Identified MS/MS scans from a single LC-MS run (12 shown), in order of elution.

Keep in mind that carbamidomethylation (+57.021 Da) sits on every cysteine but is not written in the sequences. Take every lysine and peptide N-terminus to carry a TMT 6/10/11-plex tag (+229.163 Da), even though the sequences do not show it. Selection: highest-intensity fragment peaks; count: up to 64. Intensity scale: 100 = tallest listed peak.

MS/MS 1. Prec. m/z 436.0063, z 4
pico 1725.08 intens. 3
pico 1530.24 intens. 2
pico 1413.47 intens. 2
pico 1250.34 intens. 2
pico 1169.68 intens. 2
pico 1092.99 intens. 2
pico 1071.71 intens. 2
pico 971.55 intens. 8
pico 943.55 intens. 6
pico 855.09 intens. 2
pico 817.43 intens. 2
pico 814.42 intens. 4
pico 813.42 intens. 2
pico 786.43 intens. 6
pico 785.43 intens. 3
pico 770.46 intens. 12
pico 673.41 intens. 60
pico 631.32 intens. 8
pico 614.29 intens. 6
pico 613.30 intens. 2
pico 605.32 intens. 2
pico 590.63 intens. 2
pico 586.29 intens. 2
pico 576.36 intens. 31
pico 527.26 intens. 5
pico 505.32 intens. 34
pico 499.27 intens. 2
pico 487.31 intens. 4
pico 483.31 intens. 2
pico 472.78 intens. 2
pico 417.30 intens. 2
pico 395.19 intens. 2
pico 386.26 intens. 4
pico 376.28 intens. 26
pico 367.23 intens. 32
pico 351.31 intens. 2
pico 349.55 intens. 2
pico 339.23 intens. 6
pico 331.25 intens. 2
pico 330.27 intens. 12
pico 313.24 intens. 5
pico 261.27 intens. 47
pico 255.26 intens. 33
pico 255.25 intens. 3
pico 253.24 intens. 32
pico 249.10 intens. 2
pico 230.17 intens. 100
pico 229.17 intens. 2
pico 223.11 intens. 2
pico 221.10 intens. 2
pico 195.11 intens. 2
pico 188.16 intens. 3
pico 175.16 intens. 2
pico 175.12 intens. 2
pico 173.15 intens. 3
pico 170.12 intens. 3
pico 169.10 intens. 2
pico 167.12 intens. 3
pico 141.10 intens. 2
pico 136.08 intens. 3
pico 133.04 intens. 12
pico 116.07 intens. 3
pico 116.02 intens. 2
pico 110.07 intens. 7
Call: HCSKPPAEK, 0.99
Mods: only the fixed ones; Intensity explained: 62%; Observed mass: 1739.996 Da; Residues whose order the peaks leave open: none
Peak identities: 230.17: tag ion, 673.41: y4, 505.32: y2, 367.23: b1, 576.36: y3, 376.28: y1, 770.46: y5, 133.04: imm(C(cam)), 971.55: b4, 110.07: imm(H), 943.55: a4, 614.29: b3, 339.23: a1, 527.26: b2, 487.31: y2-18, 167.12: PP-28 internal, 141.10: PA-28 internal, 169.10: PA internal, 195.11: PP internal, 499.27: a2, 395.19: PPAE internal, 586.29: a3, 605.32: CSK internal

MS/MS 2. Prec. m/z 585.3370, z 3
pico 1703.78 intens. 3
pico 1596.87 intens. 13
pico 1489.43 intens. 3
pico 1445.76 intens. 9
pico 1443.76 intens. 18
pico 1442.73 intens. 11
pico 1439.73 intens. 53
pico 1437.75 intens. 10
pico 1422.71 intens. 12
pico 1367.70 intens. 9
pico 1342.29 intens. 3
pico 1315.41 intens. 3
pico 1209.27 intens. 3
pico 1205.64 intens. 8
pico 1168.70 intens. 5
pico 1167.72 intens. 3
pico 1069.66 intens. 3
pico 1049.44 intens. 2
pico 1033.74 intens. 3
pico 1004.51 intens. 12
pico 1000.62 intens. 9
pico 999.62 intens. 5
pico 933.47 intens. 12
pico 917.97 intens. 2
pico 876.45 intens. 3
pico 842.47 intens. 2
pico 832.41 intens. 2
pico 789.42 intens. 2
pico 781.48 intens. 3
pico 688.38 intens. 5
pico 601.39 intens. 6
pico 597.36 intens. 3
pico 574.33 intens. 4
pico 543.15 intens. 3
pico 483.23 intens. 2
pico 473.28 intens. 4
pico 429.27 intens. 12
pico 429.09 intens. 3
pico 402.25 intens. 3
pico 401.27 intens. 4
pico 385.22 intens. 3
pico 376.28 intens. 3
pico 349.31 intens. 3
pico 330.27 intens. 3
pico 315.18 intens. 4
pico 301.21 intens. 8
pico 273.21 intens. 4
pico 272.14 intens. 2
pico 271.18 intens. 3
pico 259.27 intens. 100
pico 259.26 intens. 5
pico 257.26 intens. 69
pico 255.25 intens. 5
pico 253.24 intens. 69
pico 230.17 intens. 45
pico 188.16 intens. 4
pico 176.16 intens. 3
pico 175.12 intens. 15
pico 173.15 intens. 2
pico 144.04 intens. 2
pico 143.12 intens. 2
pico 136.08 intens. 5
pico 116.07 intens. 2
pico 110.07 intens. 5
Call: YKAGSTNTAGGLR, 0.90
Mods: only the fixed ones; Intensity explained: 18%; Observed mass: 1752.989 Da; Residues whose order the peaks leave open: Y1-K2, G10-L12
Peak identities: 230.17: tag ion, 175.12: y1, 1004.51: y11, 933.47: y10, 136.08: imm(Y), 688.38: y7, 473.28: y5, 574.33: y6, 876.45: y9, 271.18: y2-17, 402.25: y4, 385.22: y4-17, 789.42: y8

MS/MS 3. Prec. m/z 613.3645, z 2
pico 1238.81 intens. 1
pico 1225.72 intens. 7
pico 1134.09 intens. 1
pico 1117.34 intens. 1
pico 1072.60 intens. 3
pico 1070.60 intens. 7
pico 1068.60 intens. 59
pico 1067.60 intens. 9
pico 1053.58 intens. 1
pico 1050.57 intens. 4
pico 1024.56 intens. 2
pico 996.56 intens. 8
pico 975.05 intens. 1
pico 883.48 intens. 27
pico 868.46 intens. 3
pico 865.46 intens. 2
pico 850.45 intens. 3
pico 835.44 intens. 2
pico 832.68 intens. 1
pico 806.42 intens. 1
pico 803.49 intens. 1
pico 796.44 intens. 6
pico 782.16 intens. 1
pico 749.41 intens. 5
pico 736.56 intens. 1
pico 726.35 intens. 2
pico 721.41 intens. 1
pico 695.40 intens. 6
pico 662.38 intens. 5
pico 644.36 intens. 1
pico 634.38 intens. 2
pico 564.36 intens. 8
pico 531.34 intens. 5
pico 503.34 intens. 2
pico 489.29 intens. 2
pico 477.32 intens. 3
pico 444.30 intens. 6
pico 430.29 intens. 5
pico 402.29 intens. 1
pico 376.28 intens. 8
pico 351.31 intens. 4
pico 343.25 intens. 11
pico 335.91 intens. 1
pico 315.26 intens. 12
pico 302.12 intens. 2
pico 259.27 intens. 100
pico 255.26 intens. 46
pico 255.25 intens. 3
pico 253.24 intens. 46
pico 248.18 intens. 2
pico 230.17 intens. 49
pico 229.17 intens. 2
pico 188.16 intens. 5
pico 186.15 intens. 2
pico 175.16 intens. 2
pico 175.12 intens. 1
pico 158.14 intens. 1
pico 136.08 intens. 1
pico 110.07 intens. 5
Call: ISTMSTK, 0.99
Mods: only the fixed ones; Intensity explained: 33%; Observed mass: 1224.714 Da; Residues whose order the peaks leave open: none
Peak identities: 230.17: tag ion, 883.48: y6, 315.26: a1, 343.25: b1, 564.36: y3, 376.28: y1, 1225.72: parent, 695.40: y4, 796.44: y5, 662.38: b4, 531.34: b3, 749.41: b5, 430.29: b2, 477.32: y2, 850.45: b6, 634.38: a4, 865.46: y6-18, 503.34: a3, 402.29: a2, 721.41: a5, 644.36: b4-18

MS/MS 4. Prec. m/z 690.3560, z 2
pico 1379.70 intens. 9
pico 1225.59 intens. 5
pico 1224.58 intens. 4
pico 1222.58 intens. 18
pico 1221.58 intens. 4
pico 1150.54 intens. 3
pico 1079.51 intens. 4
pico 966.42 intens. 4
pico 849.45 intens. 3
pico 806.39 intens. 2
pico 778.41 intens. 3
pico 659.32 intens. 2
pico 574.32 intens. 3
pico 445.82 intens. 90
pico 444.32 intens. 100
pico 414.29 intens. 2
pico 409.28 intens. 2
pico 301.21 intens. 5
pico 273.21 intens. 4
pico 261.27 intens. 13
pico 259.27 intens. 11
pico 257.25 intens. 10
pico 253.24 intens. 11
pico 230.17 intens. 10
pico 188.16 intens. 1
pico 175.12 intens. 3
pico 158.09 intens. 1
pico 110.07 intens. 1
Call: AICFGANGGQR, 0.90
Mods: only the fixed ones; Intensity explained: 17%; Observed mass: 1378.697 Da; Residues whose order the peaks leave open: N7-Q10
Peak identities: 230.17: tag ion, 1379.70: parent, 301.21: b1, 966.42: y9, 273.21: a1, 1079.51: y10, 574.32: b3, 175.12: y1, 778.41: b5, 849.45: b6, 414.29: b2, 659.32: y7, 806.39: y8, 158.09: y1-17

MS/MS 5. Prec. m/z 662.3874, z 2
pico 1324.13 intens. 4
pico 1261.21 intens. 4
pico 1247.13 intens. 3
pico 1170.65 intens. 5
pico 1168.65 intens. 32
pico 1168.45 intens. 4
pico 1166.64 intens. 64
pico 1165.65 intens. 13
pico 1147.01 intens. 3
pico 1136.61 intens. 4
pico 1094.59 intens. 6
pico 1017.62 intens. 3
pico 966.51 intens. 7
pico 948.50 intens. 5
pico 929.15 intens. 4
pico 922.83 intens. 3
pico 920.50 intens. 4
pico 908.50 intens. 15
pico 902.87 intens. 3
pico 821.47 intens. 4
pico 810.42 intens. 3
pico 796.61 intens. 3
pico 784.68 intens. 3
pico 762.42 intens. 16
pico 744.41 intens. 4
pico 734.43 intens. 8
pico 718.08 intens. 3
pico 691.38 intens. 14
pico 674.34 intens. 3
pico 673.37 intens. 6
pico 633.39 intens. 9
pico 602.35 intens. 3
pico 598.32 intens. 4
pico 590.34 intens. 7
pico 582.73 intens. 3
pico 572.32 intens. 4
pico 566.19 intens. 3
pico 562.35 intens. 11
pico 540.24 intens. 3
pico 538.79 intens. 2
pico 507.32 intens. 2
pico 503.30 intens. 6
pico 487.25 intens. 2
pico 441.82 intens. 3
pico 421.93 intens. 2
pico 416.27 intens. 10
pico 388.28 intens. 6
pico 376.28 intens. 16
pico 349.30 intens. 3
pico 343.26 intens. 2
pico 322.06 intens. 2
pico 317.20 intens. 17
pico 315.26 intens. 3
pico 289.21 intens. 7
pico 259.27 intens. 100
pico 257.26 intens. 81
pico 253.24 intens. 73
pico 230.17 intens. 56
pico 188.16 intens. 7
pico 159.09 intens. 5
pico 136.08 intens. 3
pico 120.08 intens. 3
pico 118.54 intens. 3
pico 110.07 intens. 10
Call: SVSSTAWK, 0.99
Mods: only the fixed ones; Intensity explained: 32%; Observed mass: 1322.760 Da; Residues whose order the peaks leave open: none
Peak identities: 230.17: tag ion, 317.20: b1, 762.42: b6, 376.28: y1, 908.50: y6, 691.38: b5, 562.35: y2, 416.27: b2, 633.39: y3, 734.43: a6, 590.34: b4, 289.21: a1, 673.37: b5-18, 503.30: b3, 388.28: a2, 948.50: b7, 159.09: imm(W), 744.41: b6-18, 821.47: y5, 920.50: a7, 572.32: b4-18

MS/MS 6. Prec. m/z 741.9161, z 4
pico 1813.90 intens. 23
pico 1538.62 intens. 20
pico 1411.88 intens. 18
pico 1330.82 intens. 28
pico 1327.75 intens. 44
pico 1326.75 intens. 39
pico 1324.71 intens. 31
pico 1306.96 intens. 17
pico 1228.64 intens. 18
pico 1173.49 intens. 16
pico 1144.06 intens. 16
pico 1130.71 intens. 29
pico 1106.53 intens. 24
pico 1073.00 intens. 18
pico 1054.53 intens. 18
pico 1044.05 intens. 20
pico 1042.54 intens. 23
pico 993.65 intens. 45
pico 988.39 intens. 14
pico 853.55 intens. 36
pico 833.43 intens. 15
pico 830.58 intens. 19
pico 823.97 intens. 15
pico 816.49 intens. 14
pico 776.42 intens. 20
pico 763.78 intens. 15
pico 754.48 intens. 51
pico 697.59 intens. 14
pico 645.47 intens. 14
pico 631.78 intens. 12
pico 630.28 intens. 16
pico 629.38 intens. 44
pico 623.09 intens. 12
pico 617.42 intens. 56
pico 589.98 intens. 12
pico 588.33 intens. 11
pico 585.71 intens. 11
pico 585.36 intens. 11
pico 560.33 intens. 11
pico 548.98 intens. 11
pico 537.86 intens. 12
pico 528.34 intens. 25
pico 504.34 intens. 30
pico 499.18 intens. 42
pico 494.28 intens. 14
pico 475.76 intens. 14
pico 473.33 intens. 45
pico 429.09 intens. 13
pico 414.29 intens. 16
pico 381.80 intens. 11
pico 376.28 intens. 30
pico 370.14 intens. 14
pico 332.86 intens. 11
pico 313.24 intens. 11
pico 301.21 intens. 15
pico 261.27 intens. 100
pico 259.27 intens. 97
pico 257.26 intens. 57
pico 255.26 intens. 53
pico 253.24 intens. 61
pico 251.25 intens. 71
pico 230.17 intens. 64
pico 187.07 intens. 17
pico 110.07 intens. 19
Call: AINTM(ox)GSGEVQTTVTVHYKPK, 0.99
Mods: oxidation on M5; Intensity explained: 29%; Observed mass: 2963.635 Da; Residues whose order the peaks leave open: S7-E9, V10-Q11, T12-V14, T15-V16
Peak identities: 230.17: tag ion, 473.33: y2, 993.65: y4, 629.38: b4, 376.28: y1, 1130.71: y5, 1330.82: y7, 528.34: b3, 1106.53: b9, 1042.54: b9-64, 776.42: b5, 830.58: y3, 110.07: imm(H), 1411.88: y8-18, 414.29: b2, 301.21: b1, 833.43: b6, 816.49: y10^2

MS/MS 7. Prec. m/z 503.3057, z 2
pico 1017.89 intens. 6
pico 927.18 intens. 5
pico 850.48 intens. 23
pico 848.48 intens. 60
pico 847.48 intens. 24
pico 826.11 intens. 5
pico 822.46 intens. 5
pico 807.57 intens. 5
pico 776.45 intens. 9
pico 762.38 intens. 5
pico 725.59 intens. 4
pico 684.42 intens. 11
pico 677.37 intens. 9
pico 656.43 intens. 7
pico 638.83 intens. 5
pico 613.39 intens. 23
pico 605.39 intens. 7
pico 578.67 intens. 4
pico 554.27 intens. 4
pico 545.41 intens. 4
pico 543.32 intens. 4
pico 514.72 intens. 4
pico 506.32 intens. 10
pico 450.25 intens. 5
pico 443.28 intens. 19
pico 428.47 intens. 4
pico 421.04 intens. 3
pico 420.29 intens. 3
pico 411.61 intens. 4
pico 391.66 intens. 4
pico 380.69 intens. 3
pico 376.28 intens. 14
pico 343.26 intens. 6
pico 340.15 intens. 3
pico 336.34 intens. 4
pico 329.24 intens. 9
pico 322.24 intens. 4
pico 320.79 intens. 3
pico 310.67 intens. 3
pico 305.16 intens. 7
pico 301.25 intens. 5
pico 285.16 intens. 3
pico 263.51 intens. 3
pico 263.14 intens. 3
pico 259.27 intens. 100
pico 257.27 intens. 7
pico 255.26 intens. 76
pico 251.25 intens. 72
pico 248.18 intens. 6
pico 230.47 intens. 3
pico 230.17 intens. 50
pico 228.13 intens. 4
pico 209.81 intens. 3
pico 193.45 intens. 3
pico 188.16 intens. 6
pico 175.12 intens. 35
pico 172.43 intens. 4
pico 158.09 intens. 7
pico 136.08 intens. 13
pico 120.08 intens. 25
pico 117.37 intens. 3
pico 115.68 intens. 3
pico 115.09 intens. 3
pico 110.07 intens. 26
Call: VNIGAFR, 0.98
Mods: only the fixed ones; Intensity explained: 26%; Observed mass: 1004.597 Da; Residues whose order the peaks leave open: none
Peak identities: 230.17: tag ion, 175.12: y1, 120.08: imm(F), 613.39: b4, 443.28: b2, 684.42: b5, 677.37: y6, 329.24: b1, 158.09: y1-17, 656.43: a5, 305.16: y2-17, 450.25: y4, 301.25: a1

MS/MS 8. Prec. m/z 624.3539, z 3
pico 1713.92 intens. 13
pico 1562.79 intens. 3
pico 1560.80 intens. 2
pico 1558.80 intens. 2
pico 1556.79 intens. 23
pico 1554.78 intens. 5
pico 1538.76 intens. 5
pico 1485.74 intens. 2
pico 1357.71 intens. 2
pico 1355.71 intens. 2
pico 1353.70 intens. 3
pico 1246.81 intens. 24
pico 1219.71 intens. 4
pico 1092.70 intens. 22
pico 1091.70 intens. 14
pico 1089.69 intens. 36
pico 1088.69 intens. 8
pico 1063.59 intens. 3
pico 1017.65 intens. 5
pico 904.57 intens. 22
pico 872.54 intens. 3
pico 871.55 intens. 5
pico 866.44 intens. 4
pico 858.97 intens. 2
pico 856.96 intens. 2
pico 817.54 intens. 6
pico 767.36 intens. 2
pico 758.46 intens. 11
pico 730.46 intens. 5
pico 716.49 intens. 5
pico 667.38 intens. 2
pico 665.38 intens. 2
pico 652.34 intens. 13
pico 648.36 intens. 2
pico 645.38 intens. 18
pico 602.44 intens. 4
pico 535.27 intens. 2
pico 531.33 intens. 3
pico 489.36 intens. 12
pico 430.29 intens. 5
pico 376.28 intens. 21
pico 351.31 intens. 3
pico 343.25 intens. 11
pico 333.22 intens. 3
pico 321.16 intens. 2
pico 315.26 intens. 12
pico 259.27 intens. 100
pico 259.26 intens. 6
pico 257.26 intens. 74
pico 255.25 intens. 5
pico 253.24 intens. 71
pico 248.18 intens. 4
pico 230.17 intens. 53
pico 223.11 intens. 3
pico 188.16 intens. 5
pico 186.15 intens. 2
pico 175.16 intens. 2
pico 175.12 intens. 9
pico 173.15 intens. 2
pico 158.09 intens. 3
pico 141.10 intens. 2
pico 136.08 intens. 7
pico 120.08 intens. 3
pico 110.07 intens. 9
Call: MSSLKVDNLSYR, 0.90
Mods: only the fixed ones; Intensity explained: 15%; Observed mass: 1870.040 Da; Residues whose order the peaks leave open: M1-S3, L9-Y11
Peak identities: 230.17: tag ion, 652.34: y5, 175.12: y1, 136.08: imm(Y), 1219.71: b7, 866.44: y7, 158.09: y1-17, 333.22: a1, 667.38: b8^2, 535.27: b3, 767.36: y6, 648.36: b4, 321.16: y2-17

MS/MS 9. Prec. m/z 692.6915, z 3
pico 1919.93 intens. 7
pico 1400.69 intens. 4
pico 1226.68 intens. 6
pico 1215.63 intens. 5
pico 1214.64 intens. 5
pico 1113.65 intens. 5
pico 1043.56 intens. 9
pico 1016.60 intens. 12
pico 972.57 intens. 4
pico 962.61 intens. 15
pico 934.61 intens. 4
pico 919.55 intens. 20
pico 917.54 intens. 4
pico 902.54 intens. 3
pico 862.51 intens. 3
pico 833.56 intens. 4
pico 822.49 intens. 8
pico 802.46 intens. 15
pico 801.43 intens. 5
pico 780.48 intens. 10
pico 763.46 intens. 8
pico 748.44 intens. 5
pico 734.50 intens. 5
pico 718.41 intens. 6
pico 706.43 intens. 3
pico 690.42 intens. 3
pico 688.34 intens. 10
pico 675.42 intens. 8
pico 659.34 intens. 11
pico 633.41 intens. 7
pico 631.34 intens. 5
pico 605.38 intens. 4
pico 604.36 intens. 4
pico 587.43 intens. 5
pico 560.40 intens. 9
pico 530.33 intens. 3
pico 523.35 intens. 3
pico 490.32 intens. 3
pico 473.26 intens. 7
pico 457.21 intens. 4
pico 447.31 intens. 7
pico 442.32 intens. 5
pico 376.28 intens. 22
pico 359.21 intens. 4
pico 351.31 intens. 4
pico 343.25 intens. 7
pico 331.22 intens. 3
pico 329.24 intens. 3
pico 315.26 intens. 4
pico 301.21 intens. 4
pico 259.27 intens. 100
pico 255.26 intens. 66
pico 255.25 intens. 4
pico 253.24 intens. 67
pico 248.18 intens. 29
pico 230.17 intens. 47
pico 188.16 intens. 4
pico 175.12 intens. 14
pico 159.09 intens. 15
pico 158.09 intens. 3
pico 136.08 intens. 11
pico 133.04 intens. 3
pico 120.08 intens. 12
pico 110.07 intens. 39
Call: ENWWGSERPNFVLGR, 0.90
Mods: only the fixed ones; Intensity explained: 18%; Observed mass: 2075.053 Da; Residues whose order the peaks leave open: W4-R8, P9-G14
Peak identities: 230.17: tag ion, 159.09: imm(W), 802.46: y7, 175.12: y1, 120.08: imm(F), 659.34: b3, 473.26: b2, 631.34: a3, 359.21: b1, 331.22: a1, 158.09: y1-17
Likely co-fragmented peptide: AGSENILELHGSLFK, 3+, precursor 691.73. Ions: 376.28: y1, 523.35: y2, 688.34: b5, 780.48: y5, 801.43: b6, 917.54: y6, 1043.56: b8

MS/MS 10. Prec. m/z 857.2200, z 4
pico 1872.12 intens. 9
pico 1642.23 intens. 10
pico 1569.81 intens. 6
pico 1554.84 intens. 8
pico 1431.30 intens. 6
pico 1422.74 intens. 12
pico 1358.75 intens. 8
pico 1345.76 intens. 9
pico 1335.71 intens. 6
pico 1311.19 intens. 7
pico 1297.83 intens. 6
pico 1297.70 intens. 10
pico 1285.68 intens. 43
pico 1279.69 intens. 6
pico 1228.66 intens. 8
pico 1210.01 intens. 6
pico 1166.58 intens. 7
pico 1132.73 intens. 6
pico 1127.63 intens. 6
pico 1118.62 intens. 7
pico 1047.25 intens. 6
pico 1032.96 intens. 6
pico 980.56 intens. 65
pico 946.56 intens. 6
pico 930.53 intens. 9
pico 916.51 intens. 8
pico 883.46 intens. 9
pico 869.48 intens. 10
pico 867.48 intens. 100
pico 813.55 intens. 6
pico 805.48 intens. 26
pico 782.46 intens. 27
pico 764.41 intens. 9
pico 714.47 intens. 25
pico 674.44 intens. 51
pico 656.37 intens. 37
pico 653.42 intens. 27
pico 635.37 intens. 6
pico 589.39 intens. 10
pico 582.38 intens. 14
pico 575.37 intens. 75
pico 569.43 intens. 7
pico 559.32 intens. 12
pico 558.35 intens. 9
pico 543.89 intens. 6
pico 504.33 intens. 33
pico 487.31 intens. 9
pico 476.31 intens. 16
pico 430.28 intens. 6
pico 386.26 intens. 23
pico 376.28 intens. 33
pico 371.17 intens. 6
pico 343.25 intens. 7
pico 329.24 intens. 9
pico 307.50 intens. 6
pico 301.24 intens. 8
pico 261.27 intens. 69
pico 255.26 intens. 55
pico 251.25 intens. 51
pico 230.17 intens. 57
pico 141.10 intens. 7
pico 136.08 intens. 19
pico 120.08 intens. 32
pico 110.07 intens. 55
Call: VFIYDLHINKYEPLCEQMVAQK, 0.99
Mods: only the fixed ones; Intensity explained: 53%; Observed mass: 3424.851 Da; Residues whose order the peaks leave open: Y4-D5, I8-P13, L14-Q17
Peak identities: 867.48: b5, 575.37: y3, 980.56: b6, 230.17: tag ion, 110.07: imm(H), 674.44: y4, 376.28: y1, 504.33: y2, 120.08: imm(F), 805.48: y5, 136.08: imm(Y), 476.31: b2, 559.32: b7^2, 589.39: b3, 487.31: y2-17, 764.41: NKYE internal, 329.24: b1, 558.35: y3-17, 301.24: a1, 916.51: y6-17, 1311.19: b17^2, 1335.71: y9, 371.17: PLC internal, 635.37: NKY internal

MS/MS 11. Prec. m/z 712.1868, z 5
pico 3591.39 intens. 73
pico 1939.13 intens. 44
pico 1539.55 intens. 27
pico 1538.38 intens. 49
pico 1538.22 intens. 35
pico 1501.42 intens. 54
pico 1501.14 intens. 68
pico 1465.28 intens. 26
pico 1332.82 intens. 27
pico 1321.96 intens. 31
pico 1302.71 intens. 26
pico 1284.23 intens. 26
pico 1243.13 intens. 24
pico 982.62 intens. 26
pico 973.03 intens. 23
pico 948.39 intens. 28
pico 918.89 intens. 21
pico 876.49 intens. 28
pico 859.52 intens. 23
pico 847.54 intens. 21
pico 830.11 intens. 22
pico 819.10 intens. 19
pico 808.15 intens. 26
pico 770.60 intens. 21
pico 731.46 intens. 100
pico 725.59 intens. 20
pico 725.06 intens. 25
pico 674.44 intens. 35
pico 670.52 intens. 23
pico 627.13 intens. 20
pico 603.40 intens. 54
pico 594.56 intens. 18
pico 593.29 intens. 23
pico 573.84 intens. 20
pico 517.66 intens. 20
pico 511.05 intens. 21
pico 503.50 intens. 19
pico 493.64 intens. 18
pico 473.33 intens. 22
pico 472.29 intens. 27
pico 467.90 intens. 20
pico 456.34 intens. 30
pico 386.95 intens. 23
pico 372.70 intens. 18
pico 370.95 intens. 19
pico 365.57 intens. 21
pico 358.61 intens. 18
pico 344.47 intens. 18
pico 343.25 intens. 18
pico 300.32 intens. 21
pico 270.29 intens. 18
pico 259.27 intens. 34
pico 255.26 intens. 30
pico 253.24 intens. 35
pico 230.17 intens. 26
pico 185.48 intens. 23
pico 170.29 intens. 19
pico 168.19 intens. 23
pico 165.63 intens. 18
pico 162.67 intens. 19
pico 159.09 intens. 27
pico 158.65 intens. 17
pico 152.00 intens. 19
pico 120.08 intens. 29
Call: LLFAGAGQEFEDDRLTGDSWAAFKPK, 0.90
Mods: only the fixed ones; Intensity explained: 20%; Observed mass: 3555.898 Da; Residues whose order the peaks leave open: A6-G7, Q8-K24, P25-K26
Peak identities: 731.46: b5, 603.40: b3, 674.44: b4, 456.34: b2, 120.08: imm(F), 159.09: imm(W), 230.17: tag ion, 859.52: b7, 473.33: y2, 343.25: b1

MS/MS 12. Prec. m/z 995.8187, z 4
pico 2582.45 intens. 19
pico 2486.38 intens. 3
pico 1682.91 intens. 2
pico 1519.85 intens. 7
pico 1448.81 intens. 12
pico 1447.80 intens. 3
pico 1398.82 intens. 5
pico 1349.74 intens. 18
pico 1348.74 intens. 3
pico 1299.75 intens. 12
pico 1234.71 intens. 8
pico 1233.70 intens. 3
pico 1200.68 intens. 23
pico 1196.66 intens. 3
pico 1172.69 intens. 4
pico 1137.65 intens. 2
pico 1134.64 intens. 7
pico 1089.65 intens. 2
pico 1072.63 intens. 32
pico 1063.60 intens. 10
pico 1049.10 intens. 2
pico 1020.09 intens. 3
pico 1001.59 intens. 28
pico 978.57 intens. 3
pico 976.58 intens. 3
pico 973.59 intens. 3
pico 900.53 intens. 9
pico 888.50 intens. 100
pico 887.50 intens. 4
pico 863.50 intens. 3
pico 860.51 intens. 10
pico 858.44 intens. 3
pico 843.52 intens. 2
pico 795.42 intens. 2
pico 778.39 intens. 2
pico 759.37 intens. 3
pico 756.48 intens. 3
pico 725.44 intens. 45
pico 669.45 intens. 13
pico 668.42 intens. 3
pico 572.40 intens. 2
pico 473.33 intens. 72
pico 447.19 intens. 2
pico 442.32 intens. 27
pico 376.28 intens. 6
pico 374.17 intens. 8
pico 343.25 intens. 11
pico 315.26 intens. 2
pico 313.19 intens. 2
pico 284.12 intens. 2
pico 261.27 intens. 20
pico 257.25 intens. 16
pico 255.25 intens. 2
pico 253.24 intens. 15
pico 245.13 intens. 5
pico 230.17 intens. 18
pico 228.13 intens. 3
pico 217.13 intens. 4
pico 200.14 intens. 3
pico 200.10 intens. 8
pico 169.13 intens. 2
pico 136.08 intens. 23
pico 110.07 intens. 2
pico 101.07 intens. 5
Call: LVPEGYIAQVVPFELGPHKVDVAYGSSPVPK, 0.99
Mods: only the fixed ones; Intensity explained: 80%; Observed mass: 3979.246 Da; Residues whose order the peaks leave open: P3-E4, P12-G16, P17-K19
Peak identities: 888.50: b6, 473.33: y2, 725.44: b5, 1072.63: b8, 1001.59: b7, 442.32: b2, 1200.68: b9, 136.08: imm(Y), 2582.45: y20, 230.17: tag ion, 669.45: y4, 1299.75: b10, 343.25: b1, 860.51: a6, 1063.60: y8, 900.53: y7, 374.17: PFE internal, 200.10: AQ internal, 1134.64: y9, 376.28: y1, 245.13: PF internal, 1398.82: b11, 101.07: imm(Q), 217.13: PF-28 internal, 1172.69: a9, 1348.74: y11, 668.42: b4, 1233.70: y10, 200.14: QV-28 internal, 1447.80: y12, 228.13: QV internal, 756.48: y5, 973.59: a7, 1020.09: y15^2, 110.07: imm(H), 572.40: y3, 315.26: a1, 313.19: IAQ internal, 843.52: y6, 447.19: PEGY internal, 284.12: PEG internal

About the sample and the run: This sample is of Mytilus galloprovincialis origin. Sample conditions: run type: fraction series; material: gills; mixed conditions: control, solvent control (acetone) and TDCPP 10 µg/L at 7 and 28 days; extract: high pH reversed-phase peptide fraction; fraction: fraction 7. The digesting enzyme was trypsin. These spectra were measured on LTQ Orbitrap Elite.